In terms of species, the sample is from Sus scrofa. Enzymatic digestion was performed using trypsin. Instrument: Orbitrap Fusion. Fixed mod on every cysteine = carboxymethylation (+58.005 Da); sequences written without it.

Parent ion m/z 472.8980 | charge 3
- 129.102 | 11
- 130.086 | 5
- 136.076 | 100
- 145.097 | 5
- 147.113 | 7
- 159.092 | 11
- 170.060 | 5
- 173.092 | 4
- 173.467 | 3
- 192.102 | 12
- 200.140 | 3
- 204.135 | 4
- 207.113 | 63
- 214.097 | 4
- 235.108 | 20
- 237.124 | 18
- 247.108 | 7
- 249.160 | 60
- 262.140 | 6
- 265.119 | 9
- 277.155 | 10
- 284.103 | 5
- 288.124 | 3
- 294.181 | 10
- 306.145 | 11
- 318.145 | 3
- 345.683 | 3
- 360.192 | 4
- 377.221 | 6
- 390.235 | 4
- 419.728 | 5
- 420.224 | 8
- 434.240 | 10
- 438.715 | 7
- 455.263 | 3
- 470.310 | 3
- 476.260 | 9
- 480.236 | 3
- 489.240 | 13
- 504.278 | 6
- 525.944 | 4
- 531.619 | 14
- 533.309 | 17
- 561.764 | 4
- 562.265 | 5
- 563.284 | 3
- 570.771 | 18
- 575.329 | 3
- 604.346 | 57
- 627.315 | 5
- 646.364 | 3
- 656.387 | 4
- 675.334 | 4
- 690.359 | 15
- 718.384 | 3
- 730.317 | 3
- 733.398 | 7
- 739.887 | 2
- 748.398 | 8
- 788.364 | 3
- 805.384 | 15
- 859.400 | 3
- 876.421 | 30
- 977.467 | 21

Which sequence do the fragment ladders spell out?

The 3+ precursor ion, m/z 472.8980, has neutral mass 1415.672 Da.

y fragments, read from the C-terminus, starting with one water and one proton (19.018):
y1 147.113: +128.095 = K
y2 262.140: +115.027 = D
y3 390.235: +128.095 = K
y4 504.278: +114.043 = N
y5 690.359: +186.081 = W
y6 805.384: +115.025 = D
y7 876.421: +71.037 = A
y8 977.467: +101.046 = T
Remaining mass between the last y ion and MH+: 439.21 = a gap of unknown composition

From these steps alone: <439.21>TADWNKDK.

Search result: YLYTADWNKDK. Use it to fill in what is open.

Gap 439.21 -> YLY (439.211)
Calculated mass 1415.672 Da; observed 1415.672 Da.

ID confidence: 99%
Marked peaks:
* 147.113 = y1
* 262.140 = y2
* 390.235 = y3
* 504.278 = y4
* 690.359 = y5
* 345.683 = y5^2
* 805.384 = y6
* 876.421 = y7
* 438.715 = y7^2
* 977.467 = y8
* 489.240 = y8^2
* 570.771 = y9^2
* 627.315 = y10^2
* 277.155 = b2
* 129.102 = y1-H2O
* 130.086 = y1-NH3
* 788.364 = y6-NH3
* 859.400 = y7-NH3
* 480.236 = y8-H2O^2
* 561.764 = y9-H2O^2
* 249.160 = a2
* 145.097 = int. TA-CO
* 173.092 = int. TA
* 237.124 = int. YT-CO
* 247.108 = int. YT-H2O
* 265.119 = int. YT
* 136.076 = Y immonium
* 159.092 = W immonium
* 562.265 = y9-H2O^2 13C